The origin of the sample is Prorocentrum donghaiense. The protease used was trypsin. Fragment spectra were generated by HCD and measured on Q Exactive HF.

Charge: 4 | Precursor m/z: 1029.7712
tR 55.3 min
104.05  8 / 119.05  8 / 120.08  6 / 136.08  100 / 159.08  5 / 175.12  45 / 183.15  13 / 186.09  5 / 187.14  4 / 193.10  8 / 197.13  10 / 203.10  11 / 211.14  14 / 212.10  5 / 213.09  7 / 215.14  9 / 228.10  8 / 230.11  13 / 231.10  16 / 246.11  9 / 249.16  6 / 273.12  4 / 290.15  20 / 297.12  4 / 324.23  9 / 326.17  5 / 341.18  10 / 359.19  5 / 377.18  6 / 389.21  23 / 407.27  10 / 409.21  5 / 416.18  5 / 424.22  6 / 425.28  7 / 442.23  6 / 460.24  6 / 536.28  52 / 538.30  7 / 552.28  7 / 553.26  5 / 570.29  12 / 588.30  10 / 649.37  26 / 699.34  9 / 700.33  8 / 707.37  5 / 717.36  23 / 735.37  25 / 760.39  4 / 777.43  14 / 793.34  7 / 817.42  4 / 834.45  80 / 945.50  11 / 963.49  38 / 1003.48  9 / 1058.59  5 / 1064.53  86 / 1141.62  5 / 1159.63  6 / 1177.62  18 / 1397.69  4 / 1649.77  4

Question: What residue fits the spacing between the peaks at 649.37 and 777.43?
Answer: The interval measures 128.06 and matches glutamine (Q), residue mass 128.06.

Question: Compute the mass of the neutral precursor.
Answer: 4115.056 Da, where the mass equals 4 times (m/z − 1.00728).

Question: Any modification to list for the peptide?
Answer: No reportable modification.

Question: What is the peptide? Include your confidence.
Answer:
1) TGSITQFPILTMPNDDITHPIPDLTGYITEGQIFVDR	99%

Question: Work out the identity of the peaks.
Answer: immonium M (104.05) | immonium F (120.08) | immonium Y (136.08) | b2 (159.08) | y1 (175.12) | internal PI-CO (183.15) | internal GQ (186.09) | internal IT-CO (187.14) | internal IT-H2O (197.13) | internal TE-CO (203.10) | internal PI (211.14) | internal PN (212.10) | internal PD (213.09) | internal IT (215.14) | b3-H2O (228.10) | internal TQ (230.11) | internal TE (231.10) | b3 (246.11) | y2-NH3 (273.12) | y2 (290.15) | internal PIL (324.23) | internal IPD (326.17) | b4-H2O (341.18) | b4 (359.19) | internal TQF (377.18) | y3 (389.21) | internal TEGQ (416.18) | internal PILT (425.28) | b5-H2O (442.23) | b5 (460.24) | y4 (536.28) | b6-H2O (570.29) | b6 (588.30) | y5 (649.37) | a7 (707.37) | b7-H2O (717.36) | b7 (735.37) | y6-NH3 (760.39) | y6 (777.43) | y7-NH3 (817.42) | y7 (834.45) | b9 (945.50) | y8 (963.49) | b10 (1058.59) | y9 (1064.53) | b11-H2O (1141.62) | b11 (1159.63) | y10 (1177.62)

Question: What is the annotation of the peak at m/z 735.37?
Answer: m/z 735.37 is due to b7, that is, the first 7 residues (TGSITQF), charge 1+.

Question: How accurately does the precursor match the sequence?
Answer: Computed m/z 1029.7713, giving -0.1 ppm error.